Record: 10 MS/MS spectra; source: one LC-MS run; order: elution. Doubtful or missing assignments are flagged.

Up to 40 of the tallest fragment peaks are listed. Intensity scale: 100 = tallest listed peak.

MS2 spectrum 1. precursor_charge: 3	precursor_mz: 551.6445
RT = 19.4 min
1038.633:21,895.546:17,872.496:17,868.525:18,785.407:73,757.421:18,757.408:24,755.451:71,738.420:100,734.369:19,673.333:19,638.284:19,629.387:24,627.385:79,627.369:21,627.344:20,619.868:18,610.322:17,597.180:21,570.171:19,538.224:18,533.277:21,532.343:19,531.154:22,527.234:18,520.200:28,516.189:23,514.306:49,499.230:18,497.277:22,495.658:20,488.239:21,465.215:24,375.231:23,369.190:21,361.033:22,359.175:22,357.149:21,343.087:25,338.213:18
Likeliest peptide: GKNN[Deamidated]TVGLIQLNRPK
Reliability: tentative
Close rivals: GKN[Deamidated]NTVGLIQLNRPK, speculative
Positional isomers that this scan does not fully resolve.
Precursor neutral mass: 1651.912 Da
Ion assignments (top candidate): y4 = 514.306 | y5 = 627.385 | y6 = 755.451 | y7 = 868.525 | y9 = 1038.633 | y11^2 = 619.868 | b8 = 785.407 | b12^2 = 627.344 | y4-17 = 497.277 | y6-17 = 738.420

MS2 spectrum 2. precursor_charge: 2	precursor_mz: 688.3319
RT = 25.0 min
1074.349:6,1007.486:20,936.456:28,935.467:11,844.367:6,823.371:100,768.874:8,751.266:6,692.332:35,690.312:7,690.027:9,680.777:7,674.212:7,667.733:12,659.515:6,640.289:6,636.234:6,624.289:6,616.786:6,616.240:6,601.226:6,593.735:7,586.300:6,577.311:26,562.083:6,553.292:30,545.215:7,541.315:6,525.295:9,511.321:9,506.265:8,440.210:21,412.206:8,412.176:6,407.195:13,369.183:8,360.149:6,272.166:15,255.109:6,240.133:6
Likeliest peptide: [Glu->pyro-Glu]-EKEAIMDAVMTR
Reliability: fair
Precursor neutral mass: 1374.649 Da
Ion assignments: y4 = 506.265 | y5 = 577.311 | y6 = 692.332 | y7 = 823.371 | y8 = 936.456 | y9 = 1007.486 | b2 = 240.133 | b4 = 440.210 | b5 = 553.292 | a5 = 525.295

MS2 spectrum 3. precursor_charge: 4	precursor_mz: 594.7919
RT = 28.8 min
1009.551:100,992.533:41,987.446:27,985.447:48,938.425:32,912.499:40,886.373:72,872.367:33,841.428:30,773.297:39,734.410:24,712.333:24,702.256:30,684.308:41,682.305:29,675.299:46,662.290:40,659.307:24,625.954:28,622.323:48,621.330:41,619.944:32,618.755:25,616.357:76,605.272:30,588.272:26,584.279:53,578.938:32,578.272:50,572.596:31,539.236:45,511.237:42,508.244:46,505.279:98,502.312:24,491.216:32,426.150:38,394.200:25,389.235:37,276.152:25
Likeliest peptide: LC[Carbamidomethyl]QHFEAVHSGTPVT[Dehydrated]NNLLEK
Reliability: tentative
Precursor neutral mass: 2375.138 Da
Ion assignments: y2 = 276.152 | y3 = 389.235 | y4 = 502.312 | y5 = 616.357 | y8 = 912.499 | y9 = 1009.551 | y9^2 = 505.279 | b4 = 539.236 | b7 = 886.373 | b8 = 985.447 | b10^2 = 605.272 | b12^2 = 684.308 | y9-17 = 992.533 | b12-18^2 = 675.299 | a4 = 511.237 | internal C[Carbamidomethyl]QH = 426.150 | internal PVT[Dehydrated]NN = 508.244 | internal PVT[Dehydrated]NNL = 621.330

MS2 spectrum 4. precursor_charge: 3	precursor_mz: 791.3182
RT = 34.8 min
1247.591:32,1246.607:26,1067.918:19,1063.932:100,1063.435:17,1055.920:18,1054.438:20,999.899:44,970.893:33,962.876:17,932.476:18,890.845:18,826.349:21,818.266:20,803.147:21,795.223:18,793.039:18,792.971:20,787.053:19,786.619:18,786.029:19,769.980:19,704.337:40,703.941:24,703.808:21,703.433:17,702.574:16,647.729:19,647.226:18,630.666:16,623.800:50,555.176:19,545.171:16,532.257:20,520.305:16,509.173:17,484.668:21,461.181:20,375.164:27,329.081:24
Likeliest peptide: M[Oxidation]VQGC[Carbamidomethyl]ENMC[Carbamidomethyl]PSMNLFSHGTR
Reliability: good
PTMs: oxidation on M1, carbamidomethylation on C5 and carbamidomethylation on C9
Chemical formula: C94H150N30O32S5
Monoisotopic mass: 2370.9636 Da
Intensity explained: 29%
Precursor neutral mass: 2370.933 Da
Ion assignments: y6 = 704.337 | y11 = 1246.607 | y11^2 = 623.800 | y12^2 = 703.808 | y14^2 = 826.349 | y16^2 = 970.893 | y18^2 = 1063.435 | b3 = 375.164 | y18-18^2 = 1054.438 | b7-17 = 818.266

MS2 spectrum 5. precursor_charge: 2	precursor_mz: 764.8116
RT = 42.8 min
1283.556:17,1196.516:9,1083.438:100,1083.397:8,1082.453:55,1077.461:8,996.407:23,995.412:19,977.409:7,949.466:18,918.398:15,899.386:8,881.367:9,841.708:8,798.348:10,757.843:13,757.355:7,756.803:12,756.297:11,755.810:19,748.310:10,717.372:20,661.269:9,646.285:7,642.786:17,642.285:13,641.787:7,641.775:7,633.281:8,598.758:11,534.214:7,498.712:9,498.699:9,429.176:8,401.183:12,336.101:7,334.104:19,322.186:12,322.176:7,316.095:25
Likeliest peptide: DMSISNT[Dehydrated]TMDEFR
Reliability: fair
Close rivals: DMSISNTT[Dehydrated]MDEFR, speculative; DMSISNTTMD[Dehydrated]EFR, speculative
Positional isomers that this scan does not fully resolve.
Precursor neutral mass: 1527.609 Da
Ion assignments (top candidate): y2 = 322.186 | y6 = 798.348 | y7 = 881.367 | y8 = 995.412 | y9 = 1082.453 | y11^2 = 641.787 | b3 = 334.104 | b5 = 534.214 | y8-18 = 977.409 | y11-17^2 = 633.281 | b3-18 = 316.095 | b4-18 = 429.176 | prec-18^2 = 755.810 | prec-17^2 = 756.297 | prec-17^2 13C = 756.803 | y8 13C = 996.407

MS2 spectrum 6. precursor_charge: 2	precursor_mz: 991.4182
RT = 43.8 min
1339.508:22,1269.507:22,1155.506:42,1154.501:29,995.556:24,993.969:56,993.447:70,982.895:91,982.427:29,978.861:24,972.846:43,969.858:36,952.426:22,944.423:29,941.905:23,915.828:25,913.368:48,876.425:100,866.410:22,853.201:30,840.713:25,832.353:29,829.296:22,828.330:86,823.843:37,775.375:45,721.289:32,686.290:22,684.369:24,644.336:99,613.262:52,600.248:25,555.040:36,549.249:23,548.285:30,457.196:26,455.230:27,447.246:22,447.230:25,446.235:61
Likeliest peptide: VGYYETDN[Deamidated]YTMPTPAMK
Reliability: fair
Precursor neutral mass: 1980.822 Da
Ion assignments: y4 = 446.235 | y6 = 644.336 | y7 = 775.375 | y8 = 876.425 | y10 = 1154.501 | y15^2 = 913.368 | y16^2 = 941.905 | b7 = 828.330 | prec-18^2 = 982.427 | prec-17^2 = 982.895

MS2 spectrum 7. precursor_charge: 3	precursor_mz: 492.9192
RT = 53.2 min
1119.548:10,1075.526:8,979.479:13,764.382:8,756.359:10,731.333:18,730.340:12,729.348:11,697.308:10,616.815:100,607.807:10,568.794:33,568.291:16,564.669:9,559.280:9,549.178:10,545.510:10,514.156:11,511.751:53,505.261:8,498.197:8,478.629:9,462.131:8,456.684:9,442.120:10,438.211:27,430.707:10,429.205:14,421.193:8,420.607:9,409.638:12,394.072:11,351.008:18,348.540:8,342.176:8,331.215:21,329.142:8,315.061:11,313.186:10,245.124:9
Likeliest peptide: LMPLFQAETDRR
Reliability: good
PTMs: none
Chemical formula: C64H105N19O19S
Monoisotopic mass: 1475.7555 Da
Intensity explained: 50%
Precursor neutral mass: 1475.736 Da
Ion assignments: y2 = 331.215 | y7^2 = 438.211 | y8^2 = 511.751 | y9^2 = 568.291 | y10^2 = 616.815 | b2 = 245.124 | b3 = 342.176 | y6-18 = 729.348 | y6-17 = 730.340 | y7-18^2 = 429.205 | y9-18^2 = 559.280 | y10-18^2 = 607.807 | internal QAE = 329.142

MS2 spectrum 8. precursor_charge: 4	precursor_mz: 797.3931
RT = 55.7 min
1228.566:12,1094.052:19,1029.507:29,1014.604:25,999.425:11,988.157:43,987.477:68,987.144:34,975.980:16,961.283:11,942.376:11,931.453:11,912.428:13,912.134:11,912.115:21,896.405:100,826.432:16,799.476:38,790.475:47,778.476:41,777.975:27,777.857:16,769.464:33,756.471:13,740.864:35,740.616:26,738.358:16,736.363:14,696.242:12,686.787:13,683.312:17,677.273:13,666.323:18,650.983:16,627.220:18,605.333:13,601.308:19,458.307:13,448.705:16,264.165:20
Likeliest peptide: LNPEWFDVKPTVGEVTLN[Deamidated]HLPAQAC[Carbamidomethyl]GHR
Reliability: tentative
Precursor neutral mass: 3185.543 Da
Ion assignments: y8 = 896.405 | y8^2 = 448.705 | y13^2 = 738.358 | y19^2 = 1029.507 | y26^3 = 987.144 | y26^3 13C = 987.477

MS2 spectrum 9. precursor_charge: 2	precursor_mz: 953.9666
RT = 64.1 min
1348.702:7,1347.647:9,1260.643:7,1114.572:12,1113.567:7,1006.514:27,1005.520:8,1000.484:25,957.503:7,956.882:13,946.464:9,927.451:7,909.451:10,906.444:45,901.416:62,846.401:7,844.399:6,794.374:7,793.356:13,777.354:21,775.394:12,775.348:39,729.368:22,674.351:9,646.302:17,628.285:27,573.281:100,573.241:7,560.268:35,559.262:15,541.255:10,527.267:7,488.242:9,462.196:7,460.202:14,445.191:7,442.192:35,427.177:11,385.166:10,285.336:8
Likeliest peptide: [Carbamyl]-ATSTGVSFLVGDGVPEAEK
Reliability: speculative
Precursor neutral mass: 1905.919 Da
Ion assignments: y5 = 573.281 | y7 = 729.368 | y8 = 844.399 | y9 = 901.416 | y10 = 1000.484 | y11 = 1113.567 | y12 = 1260.643 | y13 = 1347.647 | y13^2 = 674.351 | b6 = 560.268 | b8 = 794.374 | b10 = 1006.514 | internal PEAE = 427.177

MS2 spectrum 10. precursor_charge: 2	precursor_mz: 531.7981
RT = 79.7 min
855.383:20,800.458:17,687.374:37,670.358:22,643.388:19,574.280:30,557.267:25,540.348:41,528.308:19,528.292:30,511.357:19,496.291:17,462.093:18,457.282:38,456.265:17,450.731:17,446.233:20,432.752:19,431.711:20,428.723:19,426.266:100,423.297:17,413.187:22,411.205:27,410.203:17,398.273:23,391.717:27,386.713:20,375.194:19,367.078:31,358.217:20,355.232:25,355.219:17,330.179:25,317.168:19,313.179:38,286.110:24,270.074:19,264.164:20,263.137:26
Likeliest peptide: ILQAINFPF
Reliability: good
PTMs: none
Chemical formula: C53H79N11O12
Monoisotopic mass: 1061.5910 Da
Intensity explained: 21%
Precursor neutral mass: 1061.582 Da
Ion assignments: y2 = 263.137 | y3 = 410.203 | b3 = 355.232 | b4 = 426.266 | b7 = 800.458 | a4 = 398.273

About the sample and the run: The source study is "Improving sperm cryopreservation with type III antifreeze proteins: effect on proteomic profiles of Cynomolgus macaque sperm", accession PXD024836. Sample details: organism: Macaca fascicularis; material: sperm. Digested with trypsin. Note that the instrument was timsTOF Pro.